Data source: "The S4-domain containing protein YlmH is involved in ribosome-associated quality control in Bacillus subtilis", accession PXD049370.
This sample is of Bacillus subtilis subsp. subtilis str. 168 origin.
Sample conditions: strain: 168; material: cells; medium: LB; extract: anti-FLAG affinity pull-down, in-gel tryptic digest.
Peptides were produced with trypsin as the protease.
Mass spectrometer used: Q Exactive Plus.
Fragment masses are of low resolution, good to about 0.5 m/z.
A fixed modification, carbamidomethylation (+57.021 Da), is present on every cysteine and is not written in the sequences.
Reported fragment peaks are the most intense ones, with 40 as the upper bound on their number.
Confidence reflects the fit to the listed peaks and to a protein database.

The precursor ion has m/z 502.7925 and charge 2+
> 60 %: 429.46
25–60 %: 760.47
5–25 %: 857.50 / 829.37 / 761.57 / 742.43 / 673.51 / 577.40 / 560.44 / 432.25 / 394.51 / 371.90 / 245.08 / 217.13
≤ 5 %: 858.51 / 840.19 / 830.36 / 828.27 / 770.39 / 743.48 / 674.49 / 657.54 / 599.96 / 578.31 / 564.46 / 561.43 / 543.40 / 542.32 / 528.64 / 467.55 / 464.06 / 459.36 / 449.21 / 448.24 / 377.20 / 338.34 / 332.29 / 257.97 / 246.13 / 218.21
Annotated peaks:
217.13,a2
245.08,b2
332.29,b3
429.46,y8++
432.25,y4
542.32,y5-H2O
543.40,y5-NH3
560.44,y5
561.43,y5 13C
673.51,y6
742.43,y7-H2O
760.47,y7
761.57,y7 13C
770.39,b7-NH3
857.50,y8
Top candidate: FPSLQTIAK
Chance of being right: 0.99
Other contenders: nothing close
Modified residues: none; Formula: C47H77N11O13; Theoretical neutral mass: 1003.5702 Da; Precursor error: +0.2 ppm; Matched intensity: 73%; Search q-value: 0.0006; Species: Bacillus subtilis; Measured neutral mass: 1003.570 Da; Peptide ends: one end was not made by the enzyme; Order not shown by the fragments: T6-K9